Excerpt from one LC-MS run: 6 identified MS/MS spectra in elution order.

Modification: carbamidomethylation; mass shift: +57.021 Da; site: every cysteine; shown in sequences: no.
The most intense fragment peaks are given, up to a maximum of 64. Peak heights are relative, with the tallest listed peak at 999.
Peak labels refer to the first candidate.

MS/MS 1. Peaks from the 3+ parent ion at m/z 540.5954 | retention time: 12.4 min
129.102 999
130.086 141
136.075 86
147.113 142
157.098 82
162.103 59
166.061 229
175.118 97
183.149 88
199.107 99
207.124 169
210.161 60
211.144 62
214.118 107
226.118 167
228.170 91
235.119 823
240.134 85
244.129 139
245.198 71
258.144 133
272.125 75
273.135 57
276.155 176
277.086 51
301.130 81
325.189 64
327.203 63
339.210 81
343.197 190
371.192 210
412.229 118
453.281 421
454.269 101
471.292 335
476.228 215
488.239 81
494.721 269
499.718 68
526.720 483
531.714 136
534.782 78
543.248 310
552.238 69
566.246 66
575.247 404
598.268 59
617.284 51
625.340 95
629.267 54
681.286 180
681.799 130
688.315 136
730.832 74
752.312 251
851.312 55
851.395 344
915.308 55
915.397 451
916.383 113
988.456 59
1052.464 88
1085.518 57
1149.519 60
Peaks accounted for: {"147.113": "y1", "276.155": "y2", "552.238": "y4", "752.312": "y6", "526.720": "y8++", "575.247": "y9++", "228.170": "b2", "471.292": "b4", "534.782": "b9++", "129.102": "y1-H2O", "130.086": "y1-NH3", "258.144": "y2-H2O", "688.315": "y6-CH4SO", "494.721": "y8-CH4SO++", "543.248": "y9-CH4SO++", "566.246": "y9-H2O++", "210.161": "b2-H2O", "211.144": "b2-NH3", "453.281": "b4-H2O", "454.269": "b4-NH3", "343.197": "int(VKD)", "136.075": "imm. Y"}
Interpretation: KVKDPHYAEM[+15.9949]EEK
Certainty: 99%
Precursor error: -1.1 ppm; Matched intensity: 48%; Bond coverage: 7 of 12; Measured neutral mass: 1618.764 Da

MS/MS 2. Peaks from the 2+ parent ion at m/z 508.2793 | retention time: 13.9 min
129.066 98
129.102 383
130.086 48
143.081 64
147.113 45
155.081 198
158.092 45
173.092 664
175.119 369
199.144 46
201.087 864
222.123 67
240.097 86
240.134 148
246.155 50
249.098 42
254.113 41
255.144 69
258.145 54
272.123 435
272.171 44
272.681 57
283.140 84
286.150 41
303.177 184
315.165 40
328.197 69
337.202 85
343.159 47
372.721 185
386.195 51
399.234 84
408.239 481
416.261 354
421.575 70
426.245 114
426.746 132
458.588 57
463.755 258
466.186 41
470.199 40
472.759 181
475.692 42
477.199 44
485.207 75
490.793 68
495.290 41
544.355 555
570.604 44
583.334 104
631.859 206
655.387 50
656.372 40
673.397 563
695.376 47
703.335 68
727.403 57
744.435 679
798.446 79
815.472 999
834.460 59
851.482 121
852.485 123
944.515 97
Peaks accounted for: {"175.119": "y1", "303.177": "y2", "416.261": "y3", "544.355": "y4", "272.681": "y4++", "673.397": "y5", "337.202": "y5++", "744.435": "y6", "372.721": "y6++", "815.472": "y7", "408.239": "y7++", "944.515": "y8", "472.759": "y8++", "201.087": "b2", "272.123": "b3", "343.159": "b4", "158.092": "y1-NH3", "286.150": "y2-NH3", "399.234": "y3-NH3", "655.387": "y5-H2O", "656.372": "y5-NH3", "328.197": "y5-H2O++", "727.403": "y6-NH3", "798.446": "y7-NH3", "463.755": "y8-H2O++", "254.113": "b3-H2O", "695.376": "b7-H2O", "173.092": "a2", "315.165": "a4", "143.081": "int(AA)", "240.134": "int(EK-H2O)", "258.145": "int(EK)"}
Interpretation: AEAAEKLQR
Certainty: 99%
Precursor error: -1.7 ppm; Matched intensity: 74%; Bond coverage: 8 of 8; Measured neutral mass: 1014.544 Da

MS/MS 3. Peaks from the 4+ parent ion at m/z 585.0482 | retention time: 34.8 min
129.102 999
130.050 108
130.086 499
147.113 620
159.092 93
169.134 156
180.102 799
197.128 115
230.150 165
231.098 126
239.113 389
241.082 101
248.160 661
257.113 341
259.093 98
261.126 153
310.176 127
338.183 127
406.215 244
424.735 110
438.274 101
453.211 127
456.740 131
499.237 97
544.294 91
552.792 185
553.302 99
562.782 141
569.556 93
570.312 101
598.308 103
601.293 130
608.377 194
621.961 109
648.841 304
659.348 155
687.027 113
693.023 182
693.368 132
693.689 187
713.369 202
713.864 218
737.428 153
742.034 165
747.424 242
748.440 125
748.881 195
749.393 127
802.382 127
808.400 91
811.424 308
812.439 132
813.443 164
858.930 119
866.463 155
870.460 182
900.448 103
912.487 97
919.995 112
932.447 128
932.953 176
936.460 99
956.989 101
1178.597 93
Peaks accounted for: {"147.113": "y1", "248.160": "y2", "648.841": "y11++", "713.369": "y12++", "748.881": "y13++", "870.460": "y15++", "919.995": "y16++", "659.348": "y17+++", "693.023": "y18+++", "742.034": "y19+++", "261.126": "b2", "499.237": "b4", "598.308": "b5", "456.740": "b8++", "932.447": "b16++", "621.961": "b16+++", "129.102": "y1-H2O", "130.086": "y1-NH3", "230.150": "y2-H2O", "197.128": "b2-CH4SO", "570.312": "a5", "338.183": "int(THV)", "453.211": "int(THVD)", "932.953": "b16++ iso1"}
Interpretation: LM[+15.9949]THVDKAEGTTYRDELLTK
Certainty: 99%
Precursor error: -1.9 ppm; Matched intensity: 47%; Bond coverage: 11 of 19; Measured neutral mass: 2336.164 Da

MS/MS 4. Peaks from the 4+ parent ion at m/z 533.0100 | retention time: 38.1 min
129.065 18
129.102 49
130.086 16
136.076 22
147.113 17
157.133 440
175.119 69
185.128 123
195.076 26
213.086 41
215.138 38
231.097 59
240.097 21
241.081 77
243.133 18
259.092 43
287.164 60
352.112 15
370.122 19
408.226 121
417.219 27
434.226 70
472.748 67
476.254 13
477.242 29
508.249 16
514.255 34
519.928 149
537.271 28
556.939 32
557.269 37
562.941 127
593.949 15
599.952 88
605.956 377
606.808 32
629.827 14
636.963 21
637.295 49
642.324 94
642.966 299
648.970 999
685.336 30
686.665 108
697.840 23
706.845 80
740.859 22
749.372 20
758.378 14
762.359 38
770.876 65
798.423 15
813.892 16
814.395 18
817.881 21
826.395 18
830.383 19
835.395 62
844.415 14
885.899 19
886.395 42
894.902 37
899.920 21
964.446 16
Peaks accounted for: {"175.119": "y1", "417.219": "y3", "287.164": "y4++", "408.226": "y6++", "472.748": "y7++", "537.271": "y8++", "434.226": "y10+++", "477.242": "y11+++", "519.928": "y12+++", "562.941": "y13+++", "605.956": "y14+++", "648.970": "y15+++", "686.665": "y16+++", "185.128": "b2", "685.336": "y5-NH3", "798.423": "y6-NH3", "606.808": "y9-NH3++", "642.324": "y10-NH3++", "706.845": "y11-NH3++", "770.876": "y12-NH3++", "835.395": "y13-NH3++", "899.920": "y14-NH3++", "964.446": "y15-NH3++", "157.133": "a2", "215.138": "int(LE-CO)", "231.097": "int(EE-CO)", "241.081": "int(EE-H2O)", "243.133": "int(LE)", "259.092": "int(EE)"}
Interpretation: ALEEEQEAREELERQNR
Certainty: 99%
Precursor error: -1.7 ppm; Matched intensity: 74%; Bond coverage: 13 of 16; Measured neutral mass: 2128.011 Da

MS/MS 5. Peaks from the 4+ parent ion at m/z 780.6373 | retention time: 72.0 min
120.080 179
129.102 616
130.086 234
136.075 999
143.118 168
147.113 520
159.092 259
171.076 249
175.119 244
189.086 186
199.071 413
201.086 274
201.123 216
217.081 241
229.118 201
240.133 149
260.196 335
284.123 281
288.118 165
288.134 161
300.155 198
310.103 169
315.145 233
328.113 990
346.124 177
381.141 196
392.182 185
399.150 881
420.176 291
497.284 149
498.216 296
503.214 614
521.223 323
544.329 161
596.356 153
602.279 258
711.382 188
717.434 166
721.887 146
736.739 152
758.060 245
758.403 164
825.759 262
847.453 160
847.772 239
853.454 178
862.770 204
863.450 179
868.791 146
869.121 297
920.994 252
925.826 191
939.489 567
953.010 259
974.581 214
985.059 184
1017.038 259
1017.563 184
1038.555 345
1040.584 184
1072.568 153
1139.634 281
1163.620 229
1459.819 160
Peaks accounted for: {"147.113": "y1", "260.196": "y2", "717.434": "y6", "974.581": "y8", "544.329": "y9++", "853.454": "y14++", "953.010": "y16++", "1017.038": "y17++", "825.759": "y20+++", "868.791": "y21+++", "217.081": "b2", "346.124": "b3", "129.102": "y1-H2O", "130.086": "y1-NH3", "721.887": "y12-NH3++", "920.994": "y16-CH4SO++", "1072.568": "y18-NH3++", "199.071": "b2-H2O", "328.113": "b3-H2O", "399.150": "b4-H2O", "498.216": "b5-H2O", "189.086": "a2", "288.118": "int(SEA)", "300.155": "int(EAV)", "159.092": "imm. W", "869.121": "y21+++ iso1"}
Interpretation: ESEAVEWQQKAQM[+15.9949]VQEDLEKTRAELK
Certainty: 90%
Precursor error: -1.3 ppm; Matched intensity: 46%; Bond coverage: 12 of 25; Measured neutral mass: 3118.520 Da

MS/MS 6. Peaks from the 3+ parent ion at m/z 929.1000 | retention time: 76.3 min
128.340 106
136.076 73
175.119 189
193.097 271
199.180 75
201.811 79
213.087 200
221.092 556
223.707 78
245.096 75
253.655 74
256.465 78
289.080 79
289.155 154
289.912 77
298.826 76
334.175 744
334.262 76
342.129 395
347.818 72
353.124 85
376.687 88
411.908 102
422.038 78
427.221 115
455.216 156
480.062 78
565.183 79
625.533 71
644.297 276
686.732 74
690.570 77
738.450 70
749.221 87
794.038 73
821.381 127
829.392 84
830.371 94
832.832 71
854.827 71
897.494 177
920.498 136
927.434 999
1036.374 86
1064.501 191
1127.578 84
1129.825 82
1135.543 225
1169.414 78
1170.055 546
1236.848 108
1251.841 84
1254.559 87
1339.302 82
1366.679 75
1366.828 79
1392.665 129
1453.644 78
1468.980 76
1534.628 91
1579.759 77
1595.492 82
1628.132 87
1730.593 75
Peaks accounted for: {"175.119": "y1", "644.297": "y5", "830.371": "y7", "221.092": "b2", "334.175": "b3", "193.097": "a2", "342.129": "int(PDE)", "455.216": "int(LPDE)", "136.076": "imm. Y"}
Interpretation: GYLLPDEIYSELQEAHPGEPQEDR
Certainty: 90%
Precursor error: -3.5 ppm; Matched intensity: 30%; Bond coverage: 5 of 23; Measured neutral mass: 2784.278 Da

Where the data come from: Source species: Homo sapiens. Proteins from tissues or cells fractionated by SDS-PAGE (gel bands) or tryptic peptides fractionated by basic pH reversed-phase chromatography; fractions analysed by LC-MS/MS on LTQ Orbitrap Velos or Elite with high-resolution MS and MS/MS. Experimental condition: clinical group: histologically normal; time: fetal; material: gut; extract: basic reversed-phase peptide fractionation; method: basic reversed-phase fractionation, LTQ Orbitrap Elite; fraction: 07. The digest was prepared with trypsin. How were the ions fragmented? By HCD.